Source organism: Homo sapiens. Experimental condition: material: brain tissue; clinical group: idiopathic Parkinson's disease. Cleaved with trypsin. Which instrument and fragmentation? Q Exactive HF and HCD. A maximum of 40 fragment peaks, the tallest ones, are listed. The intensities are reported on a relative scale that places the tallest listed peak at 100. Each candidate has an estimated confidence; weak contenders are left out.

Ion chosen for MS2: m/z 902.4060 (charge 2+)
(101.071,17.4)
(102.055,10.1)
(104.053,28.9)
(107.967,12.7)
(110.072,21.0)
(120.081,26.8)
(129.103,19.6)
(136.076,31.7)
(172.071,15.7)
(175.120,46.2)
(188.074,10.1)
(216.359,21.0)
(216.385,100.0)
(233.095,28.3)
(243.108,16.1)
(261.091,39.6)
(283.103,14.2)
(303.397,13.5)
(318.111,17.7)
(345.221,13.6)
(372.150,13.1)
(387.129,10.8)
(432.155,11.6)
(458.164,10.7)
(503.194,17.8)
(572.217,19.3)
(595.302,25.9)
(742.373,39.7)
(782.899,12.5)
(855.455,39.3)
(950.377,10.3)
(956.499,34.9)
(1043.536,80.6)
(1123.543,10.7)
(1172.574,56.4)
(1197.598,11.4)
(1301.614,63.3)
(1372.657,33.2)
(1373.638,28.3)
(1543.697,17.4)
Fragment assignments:
| m/z | ion |
|---|---|
| 102.055 | immonium E |
| 104.053 | immonium M |
| 120.081 | immonium F |
| 172.071 | int GN |
| 175.120 | y1+ |
| 233.095 | a2+ |
| 243.108 | int GNA |
| 261.091 | b2+ |
| 318.111 | b3+ |
| 345.221 | y3+ |
| 372.150 | int EGNA |
| 432.155 | b4+ |
| 503.194 | b5+ |
| 595.302 | y5+ |
| 742.373 | y6+ |
| 855.455 | y7+ |
| 956.499 | y8+ |
| 1043.536 | y9+ |
| 1172.574 | y10+ |
| 1301.614 | y11+ |
| 1372.657 | y12+ |
| 1543.697 | y14+ |
Proposed sequence: MEGNAEESTLFCFAVR
Probability correct: 99%
Mods: none
Elemental formula: C77H118N20O26S2
Calculated mass: 1802.7968 Da
Precursor error: +0.4 ppm
Explained intensity: 64%
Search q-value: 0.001
Protein match: Clathrin heavy chain 1 (CLTC, Q00610)
Organism: Homo sapiens
Order not shown by the fragments: M1-E2, C12-F13, A14-V15